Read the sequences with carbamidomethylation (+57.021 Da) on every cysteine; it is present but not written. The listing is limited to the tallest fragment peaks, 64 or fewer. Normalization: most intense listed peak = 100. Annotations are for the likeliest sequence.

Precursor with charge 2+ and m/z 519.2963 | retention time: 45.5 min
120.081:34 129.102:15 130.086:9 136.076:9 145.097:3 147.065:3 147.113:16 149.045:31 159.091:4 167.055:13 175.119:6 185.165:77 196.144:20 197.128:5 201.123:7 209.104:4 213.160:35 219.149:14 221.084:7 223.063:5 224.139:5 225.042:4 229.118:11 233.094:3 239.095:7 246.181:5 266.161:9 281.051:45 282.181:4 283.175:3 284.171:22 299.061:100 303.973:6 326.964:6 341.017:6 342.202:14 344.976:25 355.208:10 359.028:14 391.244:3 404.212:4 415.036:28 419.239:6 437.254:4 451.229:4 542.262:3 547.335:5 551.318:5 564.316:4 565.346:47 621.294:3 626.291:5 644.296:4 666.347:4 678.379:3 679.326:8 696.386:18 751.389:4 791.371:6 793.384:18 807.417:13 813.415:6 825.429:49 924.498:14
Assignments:
mz,ion
147.113,y1
284.171,y2
355.208,y3
565.346,y5
283.175,y5++
696.386,y6
825.429,y7
924.498,y8
213.160,b2
342.202,b3
129.102,y1-H2O
130.086,y1-NH3
266.161,y2-H2O
807.417,y7-H2O
404.212,y7-H2O++
185.165,a2
282.181,int PLA
419.239,int PLAH
Leading candidate: IVEMPLAHK [high, 99%]
PTMs: none; Elemental formula: C47H80N12O12S; Calculated mass: 1036.5739 Da; Cleavages seen: 7 of 8; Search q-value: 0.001; Protein: Serpin H1 (SERPINH1, P50454); Taxon: Homo sapiens; Order taken from the database: P5-L6

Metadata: Taxonomy: Homo sapiens. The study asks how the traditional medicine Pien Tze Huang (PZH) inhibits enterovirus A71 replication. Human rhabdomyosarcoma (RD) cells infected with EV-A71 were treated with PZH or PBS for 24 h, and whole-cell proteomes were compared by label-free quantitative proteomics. The digesting enzyme was trypsin. The instrument in this experiment was Q Exactive HF; ions were fragmented by HCD.